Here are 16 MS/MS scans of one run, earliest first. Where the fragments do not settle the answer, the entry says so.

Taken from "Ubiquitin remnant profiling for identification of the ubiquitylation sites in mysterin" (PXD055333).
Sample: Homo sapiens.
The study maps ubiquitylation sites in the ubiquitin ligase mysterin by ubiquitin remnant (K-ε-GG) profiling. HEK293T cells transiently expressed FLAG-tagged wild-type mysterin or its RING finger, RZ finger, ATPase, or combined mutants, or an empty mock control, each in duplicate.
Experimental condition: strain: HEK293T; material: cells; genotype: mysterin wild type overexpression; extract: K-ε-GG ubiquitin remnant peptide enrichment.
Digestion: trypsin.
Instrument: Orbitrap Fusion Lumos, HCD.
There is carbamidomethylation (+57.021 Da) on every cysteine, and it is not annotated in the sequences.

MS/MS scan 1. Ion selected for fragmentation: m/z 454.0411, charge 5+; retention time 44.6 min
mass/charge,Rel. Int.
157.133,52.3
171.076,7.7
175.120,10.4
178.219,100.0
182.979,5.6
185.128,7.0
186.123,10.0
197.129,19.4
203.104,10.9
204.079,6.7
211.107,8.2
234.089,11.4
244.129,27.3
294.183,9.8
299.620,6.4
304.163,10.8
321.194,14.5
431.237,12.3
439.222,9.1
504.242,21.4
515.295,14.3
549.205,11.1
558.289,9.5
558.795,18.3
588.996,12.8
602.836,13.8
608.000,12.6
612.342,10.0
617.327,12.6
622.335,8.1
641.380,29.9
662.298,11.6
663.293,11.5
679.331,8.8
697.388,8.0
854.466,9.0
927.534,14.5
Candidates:
* ALCTGEK(+114.04)GIGHTTGKPLHFK (75%)
* ALCTGEKGIGHTTGK(+114.04)PLHFK (15%)
Too few site-determining ions to place the modification firmly.
Ions assigned for the first candidate: y2 +FK (294.183); y3 +H (431.237); y5 +PL (641.380); y5^2 (321.194); y8 +TGK (927.534); b2 +AL (185.128); y11-H2O^2 (602.836); a2 (157.133)

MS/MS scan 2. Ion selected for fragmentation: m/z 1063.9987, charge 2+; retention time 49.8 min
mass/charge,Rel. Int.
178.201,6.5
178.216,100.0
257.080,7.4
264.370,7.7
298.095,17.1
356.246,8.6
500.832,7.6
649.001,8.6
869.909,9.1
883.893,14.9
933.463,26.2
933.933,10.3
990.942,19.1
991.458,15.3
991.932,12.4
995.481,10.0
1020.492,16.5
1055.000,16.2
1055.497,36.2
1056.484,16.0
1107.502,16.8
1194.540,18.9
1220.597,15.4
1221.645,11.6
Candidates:
* HCEHTK(+114.04)SLSPFNDVVDK (90%)
Calculated mass: 2125.9851 Da
Precursor error: -1.1 ppm
Share of listed intensity explained: 48%
Ions assigned: y8 (933.463); y9 +S (1020.492); y11 +SL (1220.597); y16^2 (995.481); b2 +HC (298.095); b8 (1107.502); b9 +S (1194.540); b14^2 (883.893); b16^2 +VD (990.942); precursor-H2O^2 (1055.000); precursor-NH3^2 (1055.497)

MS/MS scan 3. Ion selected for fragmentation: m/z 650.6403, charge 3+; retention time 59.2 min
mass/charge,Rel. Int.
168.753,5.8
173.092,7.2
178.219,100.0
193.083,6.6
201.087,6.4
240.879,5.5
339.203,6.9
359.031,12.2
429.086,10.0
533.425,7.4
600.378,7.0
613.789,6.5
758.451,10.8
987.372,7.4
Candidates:
* SQMK(+114.04)EDPDM(+15.99)ASAVAAIR (30%)
* SQM(+15.99)K(+114.04)EDPDMASAVAAIR (30%)
Too few site-determining ions to place the modification firmly.
Ions assigned for the first candidate: y6 (600.378); y8 +AS (758.451)

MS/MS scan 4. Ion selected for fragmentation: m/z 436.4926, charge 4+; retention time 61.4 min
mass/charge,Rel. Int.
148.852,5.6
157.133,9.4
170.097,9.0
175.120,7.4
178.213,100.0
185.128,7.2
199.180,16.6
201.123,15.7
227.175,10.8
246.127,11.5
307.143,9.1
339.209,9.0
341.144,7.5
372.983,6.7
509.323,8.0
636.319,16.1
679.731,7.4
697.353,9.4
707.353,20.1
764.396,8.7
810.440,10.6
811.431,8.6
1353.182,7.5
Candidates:
* DLKPENLLLASK(+114.04)CK (90%)
Calculated mass: 1741.9397 Da
Precursor error: +0.9 ppm
Share of listed intensity explained: 28%
Ions assigned: y2 +CK (307.143); y4 +SK(+114.04) (636.319); y5 +A (707.353); b6 (697.353); b7 +L (810.440); a2 (201.123); internal PEN (341.144)

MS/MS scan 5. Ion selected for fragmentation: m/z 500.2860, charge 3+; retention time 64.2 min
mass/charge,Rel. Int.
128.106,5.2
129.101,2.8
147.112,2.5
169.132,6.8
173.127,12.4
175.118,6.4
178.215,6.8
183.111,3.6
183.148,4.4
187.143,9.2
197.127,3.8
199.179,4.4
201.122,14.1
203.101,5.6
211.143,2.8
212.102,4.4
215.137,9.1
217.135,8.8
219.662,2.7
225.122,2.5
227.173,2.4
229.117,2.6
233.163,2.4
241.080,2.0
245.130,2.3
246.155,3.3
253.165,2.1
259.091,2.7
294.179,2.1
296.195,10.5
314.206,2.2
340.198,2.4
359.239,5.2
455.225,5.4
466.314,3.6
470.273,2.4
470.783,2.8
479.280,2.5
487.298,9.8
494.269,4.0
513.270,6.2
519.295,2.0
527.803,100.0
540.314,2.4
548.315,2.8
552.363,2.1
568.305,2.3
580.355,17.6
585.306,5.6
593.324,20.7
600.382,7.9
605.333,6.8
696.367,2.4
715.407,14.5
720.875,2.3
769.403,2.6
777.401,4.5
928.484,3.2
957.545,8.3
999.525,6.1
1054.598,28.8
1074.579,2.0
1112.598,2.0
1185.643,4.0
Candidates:
* VTIMPK(+114.04)DIQLAR (99%)
Calculated mass: 1497.8337 Da
Precursor error: +1.6 ppm
Share of listed intensity explained: 68%
Ions assigned: y1 +R (175.118); y2 +A (246.155); y3 +L (359.239); y4 +Q (487.298); y5 +I (600.382); y6 +D (715.407); y7 +K(+114.04) (957.545); y7^2 (479.280); y8 +P (1054.598); y8^2 (527.803); y9 +M (1185.643); y9^2 (593.324); b2 +VT (201.122); b3 +I (314.206); y4-NH3 (470.273); b2-H2O (183.111); b3-H2O (296.195); a2 (173.127); internal TI-CO (187.143); internal TI-H2O (197.127); internal TI (215.137); internal IM-CO (217.135); internal DI (229.117); internal IM (245.130); internal PK(+114.04) (340.198); internal PK(+114.04)D (455.225); internal PK(+114.04)DI (568.305); internal PK(+114.04)DIQ (696.367)

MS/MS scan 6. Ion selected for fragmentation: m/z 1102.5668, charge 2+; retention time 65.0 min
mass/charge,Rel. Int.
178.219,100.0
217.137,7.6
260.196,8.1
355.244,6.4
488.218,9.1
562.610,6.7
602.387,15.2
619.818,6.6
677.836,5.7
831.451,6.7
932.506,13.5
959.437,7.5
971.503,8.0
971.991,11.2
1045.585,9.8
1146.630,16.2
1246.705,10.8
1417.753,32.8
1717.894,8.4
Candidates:
* MIQDGK(+114.04)GDVTITNDGATILK (90%)
Calculated mass: 2203.1154 Da
Precursor error: +1.6 ppm
Share of listed intensity explained: 50%
Ions assigned: y2 +LK (260.196); y6 (602.387); y8 +ND (831.451); y9 +T (932.506); y10 +I (1045.585); y11 +T (1146.630); y14 +GDV (1417.753); b4 (488.218); b8 (959.437); y18-H2O^2 (971.503); y18-NH3^2 (971.991); a2 (217.137)

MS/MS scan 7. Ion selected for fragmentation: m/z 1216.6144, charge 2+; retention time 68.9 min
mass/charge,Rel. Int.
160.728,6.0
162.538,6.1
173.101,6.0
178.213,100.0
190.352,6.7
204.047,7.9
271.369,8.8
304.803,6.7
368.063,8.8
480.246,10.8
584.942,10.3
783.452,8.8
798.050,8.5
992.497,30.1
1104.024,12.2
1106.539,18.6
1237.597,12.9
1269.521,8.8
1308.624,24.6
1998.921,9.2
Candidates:
* LIGDAAK(+114.04)NQVAMNPTNTVFDAK (60%)
Ions assigned: y4 (480.246); y9 (992.497); y10 +N (1106.539); y11 +M (1237.597); y12 +A (1308.624)

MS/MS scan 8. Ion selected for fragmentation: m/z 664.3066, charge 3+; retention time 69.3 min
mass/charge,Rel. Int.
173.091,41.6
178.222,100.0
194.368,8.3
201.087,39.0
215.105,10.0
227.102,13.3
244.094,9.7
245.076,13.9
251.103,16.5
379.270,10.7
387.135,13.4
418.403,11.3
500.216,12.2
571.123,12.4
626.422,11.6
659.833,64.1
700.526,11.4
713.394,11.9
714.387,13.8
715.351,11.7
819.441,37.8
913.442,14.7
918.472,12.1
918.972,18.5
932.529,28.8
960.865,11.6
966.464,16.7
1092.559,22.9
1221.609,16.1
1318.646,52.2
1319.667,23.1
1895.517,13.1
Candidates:
* AEEDVEPECIMEK(+114.04)VAK (65%)
* AEEDVEPECIMEKVAK(+114.04) (25%)
Too few site-determining ions to place the modification firmly.
Ions assigned for the first candidate: y6 (819.441); y7 +I (932.529); y8 +C (1092.559); y9 +E (1221.609); y10 +P (1318.646); y10^2 (659.833); b2 +AE (201.087); y11-H2O^2 (715.351); a2 (173.091); internal DV (215.105); internal EP (227.102); internal ED (245.076); internal PEC (387.135); internal PECI (500.216)

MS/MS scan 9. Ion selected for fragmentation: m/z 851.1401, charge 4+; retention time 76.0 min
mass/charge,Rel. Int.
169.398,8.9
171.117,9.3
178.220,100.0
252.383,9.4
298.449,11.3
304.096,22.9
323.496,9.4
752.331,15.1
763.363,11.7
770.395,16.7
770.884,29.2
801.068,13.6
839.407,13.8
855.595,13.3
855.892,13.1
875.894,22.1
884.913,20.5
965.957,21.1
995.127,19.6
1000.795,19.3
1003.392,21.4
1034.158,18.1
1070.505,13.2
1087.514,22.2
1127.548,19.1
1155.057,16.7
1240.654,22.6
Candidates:
* DGMVSFHDNPEK(+114.04)YNNPAMLHNIDQEMLK (90%)
Calculated mass: 3400.5275 Da
Precursor error: +1.1 ppm
Share of listed intensity explained: 18%
Ions assigned: y6 (763.363); y9 +HNI (1127.548); y16^2 (965.957); b3 +DGM (304.096); b9 (1003.392)

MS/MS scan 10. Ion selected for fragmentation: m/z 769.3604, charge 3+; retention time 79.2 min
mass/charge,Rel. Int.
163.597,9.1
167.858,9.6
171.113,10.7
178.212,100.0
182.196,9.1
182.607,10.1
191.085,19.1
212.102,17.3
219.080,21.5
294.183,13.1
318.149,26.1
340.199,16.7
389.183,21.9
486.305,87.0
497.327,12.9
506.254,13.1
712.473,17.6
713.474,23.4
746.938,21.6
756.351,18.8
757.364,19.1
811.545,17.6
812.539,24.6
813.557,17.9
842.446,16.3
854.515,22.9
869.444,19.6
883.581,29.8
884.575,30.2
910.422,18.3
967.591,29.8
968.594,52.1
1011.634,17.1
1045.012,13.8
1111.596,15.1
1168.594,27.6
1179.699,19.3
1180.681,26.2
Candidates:
* SMVAVMDSDTTGK(+114.04)LGFEEFK (90%)
Calculated mass: 2305.0606 Da
Precursor error: -0.5 ppm
Share of listed intensity explained: 20%
Ions assigned: y2 +FK (294.183); y6 (756.351); y7 +L (869.444); y8 +K(+114.04) (1111.596); y9 +G (1168.594); b2 +SM (219.080); b3 +V (318.149); b4 +A (389.183); a2 (191.085)

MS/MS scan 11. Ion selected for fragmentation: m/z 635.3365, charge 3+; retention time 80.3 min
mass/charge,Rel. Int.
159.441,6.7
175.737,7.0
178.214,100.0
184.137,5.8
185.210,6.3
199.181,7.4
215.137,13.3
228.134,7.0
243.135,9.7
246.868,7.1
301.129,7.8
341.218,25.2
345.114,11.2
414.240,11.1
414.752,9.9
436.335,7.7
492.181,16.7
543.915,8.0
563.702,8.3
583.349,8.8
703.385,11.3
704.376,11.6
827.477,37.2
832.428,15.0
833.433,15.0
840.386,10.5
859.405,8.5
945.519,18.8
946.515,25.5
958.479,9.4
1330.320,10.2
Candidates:
* IEINFPAEYPFK(+114.04)PPK (90%)
Calculated mass: 1902.9880 Da
Precursor error: -0.2 ppm
Share of listed intensity explained: 23%
Ions assigned: y3 +PPK (341.218); y4 +K(+114.04) (583.349); y6 +PF (827.477); y6^2 (414.240); b2 +IE (243.135); a2 (215.137)

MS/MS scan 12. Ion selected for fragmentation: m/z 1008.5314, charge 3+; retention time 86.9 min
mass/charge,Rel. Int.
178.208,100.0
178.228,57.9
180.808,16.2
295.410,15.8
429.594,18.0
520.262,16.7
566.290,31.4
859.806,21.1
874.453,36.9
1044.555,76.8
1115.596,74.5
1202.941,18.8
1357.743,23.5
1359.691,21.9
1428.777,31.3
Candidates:
* SVLHEVMEQQTLSIAK(+114.04)AGIICQLNAR (60%)
Ions assigned: y7 (874.453); y9 +GI (1044.555); y10 +A (1115.596); y11 +K(+114.04) (1357.743); y12 +A (1428.777); b5 (566.290)

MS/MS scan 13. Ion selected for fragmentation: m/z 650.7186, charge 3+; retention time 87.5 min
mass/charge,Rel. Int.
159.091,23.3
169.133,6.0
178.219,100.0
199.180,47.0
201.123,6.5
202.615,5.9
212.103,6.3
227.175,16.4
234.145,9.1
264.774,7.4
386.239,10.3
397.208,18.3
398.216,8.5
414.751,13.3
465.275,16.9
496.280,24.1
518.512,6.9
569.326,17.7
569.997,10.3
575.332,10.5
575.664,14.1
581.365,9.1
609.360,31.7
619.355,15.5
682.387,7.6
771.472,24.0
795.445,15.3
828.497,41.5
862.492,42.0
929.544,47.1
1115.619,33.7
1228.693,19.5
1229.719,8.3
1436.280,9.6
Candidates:
* LLPGIEVLWTGPK(+114.04)VVSK (85%)
Calculated mass: 1949.1350 Da
Precursor error: -0.5 ppm
Share of listed intensity explained: 62%
Ions assigned: y2 +SK (234.145); y6 (771.472); y6^2 (386.239); y7 +G (828.497); y7^2 (414.751); y8 +T (929.544); y8^2 (465.275); y9 +W (1115.619); y15^2 (862.492); y15^3 (575.332); b2 +LL (227.175); a2 (199.180); internal PGIE (397.208); internal PGIEV (496.280); internal PGIEVL (609.360); W immonium (159.091); y15^3 iso1 (575.664)

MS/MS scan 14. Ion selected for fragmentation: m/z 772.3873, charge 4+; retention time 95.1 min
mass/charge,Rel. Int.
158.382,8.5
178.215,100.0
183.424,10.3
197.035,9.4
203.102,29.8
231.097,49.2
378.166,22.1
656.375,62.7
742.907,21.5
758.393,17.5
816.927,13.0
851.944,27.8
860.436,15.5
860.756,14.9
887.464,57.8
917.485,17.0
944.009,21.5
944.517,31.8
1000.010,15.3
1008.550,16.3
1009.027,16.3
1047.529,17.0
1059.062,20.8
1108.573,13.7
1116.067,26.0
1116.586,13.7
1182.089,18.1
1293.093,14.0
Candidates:
* TEFLSFMNTELAAFTK(+114.04)NQKDPGVLDR (60%)
* TEFLSFMNTELAAFTKNQK(+114.04)DPGVLDR (30%)
Too few site-determining ions to place the modification firmly.
Ions assigned for the first candidate: y6 (656.375); y12^2 (742.907); y14^2 +AF (851.944); y15^2 +A (887.464); y16^2 +L (944.009); y18^2 +TE (1059.062); y19^2 +N (1116.067); b2 +TE (231.097); b3 +F (378.166); y17-NH3^2 (1000.010); a2 (203.102); y16^2 iso1 (944.517)

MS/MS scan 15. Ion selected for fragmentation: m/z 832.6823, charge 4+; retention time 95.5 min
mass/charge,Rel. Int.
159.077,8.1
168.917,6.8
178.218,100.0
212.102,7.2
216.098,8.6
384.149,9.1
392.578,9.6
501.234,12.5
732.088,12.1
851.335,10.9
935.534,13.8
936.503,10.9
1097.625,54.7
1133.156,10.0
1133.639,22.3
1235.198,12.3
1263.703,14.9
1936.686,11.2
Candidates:
* DATNVGDEGGFAPNILENKEGLELLK(+114.04)TAIGK (25%)
* DATNVGDEGGFAPNILENK(+114.04)EGLELLKTAIGK (25%)
* DATNVGDEGGFAPNILENKEGLELLKTAIGK(+114.04) (5%)
Too few site-determining ions to place the modification firmly.
Ions assigned for the first candidate: y16^2 (935.534); y19^2 +PNI (1097.625); y19^3 (732.088); y20^2 +A (1133.156); y22^2 +GF (1235.198); y23^2 +G (1263.703); b5 (501.234); b4-H2O (384.149); a2 (159.077); internal PN (212.102); internal TN (216.098)

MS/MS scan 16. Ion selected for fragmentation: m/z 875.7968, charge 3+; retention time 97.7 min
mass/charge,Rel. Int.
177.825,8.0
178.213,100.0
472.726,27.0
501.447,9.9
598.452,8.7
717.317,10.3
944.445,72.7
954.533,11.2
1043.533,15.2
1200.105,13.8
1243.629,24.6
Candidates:
* ILPPGLLAYLESSDLVPEK(+114.04)DADR (60%)
Ions assigned: y7 (944.445); y7^2 (472.726); y21^2 (1200.105)